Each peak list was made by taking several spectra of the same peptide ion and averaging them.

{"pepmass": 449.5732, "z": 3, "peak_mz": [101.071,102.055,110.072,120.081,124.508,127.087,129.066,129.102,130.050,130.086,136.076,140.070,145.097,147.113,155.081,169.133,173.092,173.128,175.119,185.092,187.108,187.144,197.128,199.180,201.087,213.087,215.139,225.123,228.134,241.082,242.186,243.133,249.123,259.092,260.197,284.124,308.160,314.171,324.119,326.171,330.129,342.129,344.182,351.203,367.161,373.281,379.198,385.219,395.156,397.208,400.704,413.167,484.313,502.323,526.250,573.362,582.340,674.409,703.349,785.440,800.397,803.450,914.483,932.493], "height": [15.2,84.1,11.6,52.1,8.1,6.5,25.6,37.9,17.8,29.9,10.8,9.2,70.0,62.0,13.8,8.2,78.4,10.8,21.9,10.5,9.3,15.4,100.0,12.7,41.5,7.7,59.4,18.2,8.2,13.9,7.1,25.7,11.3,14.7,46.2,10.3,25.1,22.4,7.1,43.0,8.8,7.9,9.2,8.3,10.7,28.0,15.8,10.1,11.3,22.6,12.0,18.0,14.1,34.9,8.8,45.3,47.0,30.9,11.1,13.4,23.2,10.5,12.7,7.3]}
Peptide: EITAEETAELLK, confident
Modifications: none | Chemical formula: C58H99N13O23 | Calculated mass: 1345.6977 Da | Matched intensity: 62%
Peaks accounted for: 102.06 is a1+, 129.10 is y1-H2O+, 130.09 is y1-NH3+, 145.10 is TA-CO internal, 147.11 is y1+, 155.08 is TA-H2O internal, 173.09 is TA internal, 187.14 is y3++, 201.09 is AE internal, 215.14 is a2+, 225.12 is b2-H2O+, 241.08 is EE-H2O internal, 242.19 is y2-H2O+, 243.13 is b2+, 259.09 is EE internal, 260.20 is y2+, 314.17 is AEL internal, 326.17 is b3-H2O+, 330.13 is AEE internal, 344.18 is b3+, 373.28 is y3+, 397.21 is b4-H2O+, 484.31 is y4-H2O+, 502.32 is y4+, 526.25 is b5-H2O+, 573.36 is y5+, 674.41 is y6+, 785.44 is y7-H2O+, 803.45 is y7+, 914.48 is y8-H2O+, 932.49 is y8+

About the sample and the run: Sample from Escherichia coli. Dissociation method: HCD.